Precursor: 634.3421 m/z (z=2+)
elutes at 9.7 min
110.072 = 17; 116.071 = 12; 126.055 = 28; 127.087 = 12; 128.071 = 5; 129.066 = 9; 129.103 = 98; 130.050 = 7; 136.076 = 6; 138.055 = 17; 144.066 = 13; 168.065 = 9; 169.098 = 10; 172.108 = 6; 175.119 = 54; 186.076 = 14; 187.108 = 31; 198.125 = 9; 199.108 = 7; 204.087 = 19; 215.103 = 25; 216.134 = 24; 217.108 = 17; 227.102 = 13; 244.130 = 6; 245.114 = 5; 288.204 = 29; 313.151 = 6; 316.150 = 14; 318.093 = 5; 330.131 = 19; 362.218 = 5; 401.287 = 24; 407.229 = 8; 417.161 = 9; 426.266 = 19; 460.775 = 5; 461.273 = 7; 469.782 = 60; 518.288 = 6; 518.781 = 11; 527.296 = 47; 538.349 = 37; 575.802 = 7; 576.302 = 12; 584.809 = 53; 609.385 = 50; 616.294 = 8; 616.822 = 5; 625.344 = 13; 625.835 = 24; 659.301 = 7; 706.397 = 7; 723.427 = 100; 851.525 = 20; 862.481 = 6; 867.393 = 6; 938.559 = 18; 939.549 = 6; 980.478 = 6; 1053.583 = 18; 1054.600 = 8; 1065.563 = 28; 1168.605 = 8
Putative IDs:
1. VDDSKNAHIIR [0.99]
Elemental formula: C53H90N18O18
Calculated monoisotopic mass: 1266.6680 Da
Precursor error: +1.3 ppm
Intensity explained: 66%
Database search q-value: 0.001
From protein: Uncharacterized protein (HERILL_LOCUS6158, A0A7R8UNF1)
Residues: 19-29
Observed mass: 1266.670 Da
Order not shown by the fragments: none
Labelled peaks: {"y1": 175.119, "y2": 288.204, "y3": 401.287, "y4": 538.349, "y5": 609.385, "y6": 723.427, "y6^2+": 362.218, "y7": 851.525, "y7^2+": 426.266, "y8": 938.559, "y8^2+": 469.782, "y9": 1053.583, "y9^2+": 527.296, "y10": 1168.605, "y10^2+": 584.809, "b2": 215.103, "b3": 330.131, "b4": 417.161, "b6": 659.301, "b8": 867.393, "b9": 980.478, "y6-17": 706.397, "y8-18^2+": 460.775, "y8-17^2+": 461.273, "y9-18^2+": 518.288, "y9-17^2+": 518.781, "y10-18^2+": 575.802, "y10-17^2+": 576.302, "a2": 187.108, "precursor-18^2+": 625.344, "precursor-17^2+": 625.835, "SK-18 internal": 198.125, "SK internal": 216.134, "DDS internal": 318.093, "immonium H": 110.072}

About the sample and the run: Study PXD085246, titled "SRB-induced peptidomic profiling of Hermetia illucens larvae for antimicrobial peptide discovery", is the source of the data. organism=Hermetia illucens. Experimental condition: material: whole larvae; time: fifth-instar larvae, 24 h after challenge; treatment: untreated control; extract: 8 M urea lysate, ultrafiltration filtrate (peptides). The peptides under study were measured in the absence of a protease digestion step. Spectra from Q Exactive HF-X, fragmentation method HCD.